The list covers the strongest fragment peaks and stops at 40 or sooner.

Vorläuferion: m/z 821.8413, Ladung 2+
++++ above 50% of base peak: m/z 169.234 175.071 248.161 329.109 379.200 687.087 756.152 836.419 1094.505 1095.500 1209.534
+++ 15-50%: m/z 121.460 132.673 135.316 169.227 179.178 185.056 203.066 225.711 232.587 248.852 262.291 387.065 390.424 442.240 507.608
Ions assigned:
248.161: y2
379.200: y3
836.419: y7
1094.505: y9
1209.534: y10
203.066: b2
185.056: b2-H2O
329.109: b4-H2O
175.071: a2
1095.500: y9 13C
Putative IDs:
1. DSSGSDEETENLMTK (0.90)
Modified residues: none | Share of listed intensity explained: 50% | Bond coverage: 6 of 14 | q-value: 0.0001 | Protein: GCN1 activator of EIF2AK4 (GCN1, A0A671VTA2) | Neutral mass: 1641.668 Da | Residues the ladder does not order: D1-S2, S3-S5, T9-L12, T14-K15

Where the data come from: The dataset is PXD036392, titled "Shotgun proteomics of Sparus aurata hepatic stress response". Derived from Sparus aurata. Recorded for this sample: material: liver; trial: overcrowding; time: 54 days. Digest: trypsin. Instrument of acquisition: Q Exactive.